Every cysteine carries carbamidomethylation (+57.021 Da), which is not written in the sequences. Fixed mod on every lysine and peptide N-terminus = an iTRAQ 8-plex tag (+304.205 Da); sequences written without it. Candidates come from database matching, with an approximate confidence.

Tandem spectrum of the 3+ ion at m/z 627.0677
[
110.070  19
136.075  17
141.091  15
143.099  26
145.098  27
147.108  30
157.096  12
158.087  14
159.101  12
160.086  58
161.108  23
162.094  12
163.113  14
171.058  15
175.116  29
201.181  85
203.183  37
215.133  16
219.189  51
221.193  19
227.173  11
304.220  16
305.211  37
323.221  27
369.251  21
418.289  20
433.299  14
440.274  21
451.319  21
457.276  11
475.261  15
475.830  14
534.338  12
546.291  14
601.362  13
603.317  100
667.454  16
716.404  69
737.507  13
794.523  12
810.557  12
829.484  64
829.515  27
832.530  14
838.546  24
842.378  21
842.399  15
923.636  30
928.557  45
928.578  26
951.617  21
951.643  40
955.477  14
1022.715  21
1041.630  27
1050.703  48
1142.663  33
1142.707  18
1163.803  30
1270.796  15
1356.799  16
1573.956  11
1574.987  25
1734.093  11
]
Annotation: 175.116 y1+, 305.211 tag ion, 369.251 b1++, 475.261 y5+, 546.291 y6+, 603.317 y7+, 667.454 b7++, 716.404 y8+, 737.507 b1+, 810.557 a2+, 829.484 y9+, 838.546 b2+, 923.636 a3+, 928.557 y10+, 951.643 b3+, 1022.715 a4+, 1041.630 y11+, 1050.703 b4+, 1142.707 y12+, 1163.803 b5+
Peptide: KTLVLIGASGVGR, secure, 99%
Mods: only the fixed ones
Formula: C70[13C]14H151N23[15N]2O22
Calculated monoisotopic mass: 1878.1876 Da
Bonds covered: 9 of 12
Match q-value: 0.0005
Order taken from the database: S9-G12

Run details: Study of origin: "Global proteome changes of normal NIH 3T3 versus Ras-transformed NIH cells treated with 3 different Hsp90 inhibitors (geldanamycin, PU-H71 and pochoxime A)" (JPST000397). organism=Mus musculus. Sample conditions: material: cultured fibroblast cells; time: 24 h treatment; medium: DMEM with 10% fetal bovine serum; mixed in run: normal NIH-3T3 and Ras-transformed NIH-3T3 cells treated with vehicle (DMSO), geldanamycin, PU-H71 or pochoxime A. The digesting enzyme was trypsin. The instrument in this experiment was TripleTOF 5600.